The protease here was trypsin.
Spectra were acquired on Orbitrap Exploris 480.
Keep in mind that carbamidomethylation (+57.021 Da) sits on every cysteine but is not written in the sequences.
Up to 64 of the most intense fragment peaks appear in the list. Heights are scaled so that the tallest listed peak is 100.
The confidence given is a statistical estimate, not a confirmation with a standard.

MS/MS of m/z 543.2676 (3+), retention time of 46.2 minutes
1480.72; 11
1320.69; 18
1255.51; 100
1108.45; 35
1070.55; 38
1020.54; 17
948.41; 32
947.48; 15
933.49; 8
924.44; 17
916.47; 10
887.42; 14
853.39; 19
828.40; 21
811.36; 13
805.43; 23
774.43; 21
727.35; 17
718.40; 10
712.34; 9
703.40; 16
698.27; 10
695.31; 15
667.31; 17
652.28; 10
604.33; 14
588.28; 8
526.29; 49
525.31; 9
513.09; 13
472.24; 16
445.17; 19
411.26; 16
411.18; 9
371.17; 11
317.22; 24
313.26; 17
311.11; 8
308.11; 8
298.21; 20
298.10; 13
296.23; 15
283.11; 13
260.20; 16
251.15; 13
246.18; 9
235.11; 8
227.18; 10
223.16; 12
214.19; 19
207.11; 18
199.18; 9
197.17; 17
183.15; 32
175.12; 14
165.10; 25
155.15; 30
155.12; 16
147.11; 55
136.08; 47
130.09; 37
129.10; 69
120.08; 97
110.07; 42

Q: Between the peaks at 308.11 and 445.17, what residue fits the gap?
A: The step is 137.06; histidine (H) has residue mass 137.06 and matches it.

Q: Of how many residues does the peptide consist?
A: Number of residues: 13.

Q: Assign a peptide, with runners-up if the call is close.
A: {"FCHIHQSTEDLIK": 0.99}

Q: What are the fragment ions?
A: b10 at 1255.51, imm(F) at 120.08, y1-H2O at 129.10, y1 at 147.11, imm(H) at 110.07, y9 at 1070.55, y1-NH3 at 130.09, y7 at 805.43, b3 at 445.17, y11 at 1320.69, a5 at 667.31, y2 at 260.20, b5 at 695.31, y12 at 1480.72, y6 at 718.40, y8-NH3 at 916.47, int. CHI at 411.18, b2 at 308.11, y8 at 933.49

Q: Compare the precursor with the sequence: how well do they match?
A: The calculated m/z equals 543.2681; accordingly, the error equals -0.9 ppm.